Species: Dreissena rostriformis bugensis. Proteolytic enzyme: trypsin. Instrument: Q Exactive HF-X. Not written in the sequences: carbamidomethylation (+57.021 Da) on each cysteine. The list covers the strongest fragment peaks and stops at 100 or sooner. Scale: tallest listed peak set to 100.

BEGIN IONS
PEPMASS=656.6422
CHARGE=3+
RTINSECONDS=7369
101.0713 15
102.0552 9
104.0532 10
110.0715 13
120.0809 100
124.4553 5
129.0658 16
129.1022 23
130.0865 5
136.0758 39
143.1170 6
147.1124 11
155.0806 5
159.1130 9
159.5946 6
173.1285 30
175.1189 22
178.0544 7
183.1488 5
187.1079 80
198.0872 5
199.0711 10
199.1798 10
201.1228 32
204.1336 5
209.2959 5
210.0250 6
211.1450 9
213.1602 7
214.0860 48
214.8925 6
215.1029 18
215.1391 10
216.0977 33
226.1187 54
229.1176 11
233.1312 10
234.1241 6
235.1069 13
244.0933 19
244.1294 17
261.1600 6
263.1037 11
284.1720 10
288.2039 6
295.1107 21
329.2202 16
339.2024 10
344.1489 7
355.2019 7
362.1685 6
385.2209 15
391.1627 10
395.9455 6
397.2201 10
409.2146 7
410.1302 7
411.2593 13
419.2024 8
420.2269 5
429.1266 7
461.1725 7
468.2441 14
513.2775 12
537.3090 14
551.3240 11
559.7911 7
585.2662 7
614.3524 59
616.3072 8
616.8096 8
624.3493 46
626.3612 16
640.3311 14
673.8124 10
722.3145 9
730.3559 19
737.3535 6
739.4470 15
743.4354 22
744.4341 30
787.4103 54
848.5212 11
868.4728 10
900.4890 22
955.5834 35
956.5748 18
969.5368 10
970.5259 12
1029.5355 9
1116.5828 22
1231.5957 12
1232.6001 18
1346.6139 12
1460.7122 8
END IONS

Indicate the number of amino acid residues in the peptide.
Residues: 16.

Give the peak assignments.
147.1124: y1 +K, 284.1720: y2 +H, 385.2209: y3 +T, 513.2775: y4 +Q, 626.3612: y5 +L, 739.4470: y6 +L, 969.5368: y8 +TE, 216.0977: b2 +TN, 129.1022: y1-H2O, 130.0865: y1-NH3, 737.3535: y12-NH3++, 198.0872: b2-H2O, 199.0711: b2-NH3, 461.1725: b4-NH3, 391.1627: FDQ internal, 101.0713: Q immonium, 102.0552: E immonium, 104.0532: M immonium, 110.0715: H immonium, 120.0809: F immonium

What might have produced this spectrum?
TNFDQMDFTELLQTHK
Match confidence: 99%
Alternatives: -

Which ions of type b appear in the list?
b2.

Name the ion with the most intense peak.
Identity of m/z 120.0809: F immonium - the immonium ion of phenylalanine.

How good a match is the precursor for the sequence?
Expected m/z 656.6438; deviation -2.4 ppm.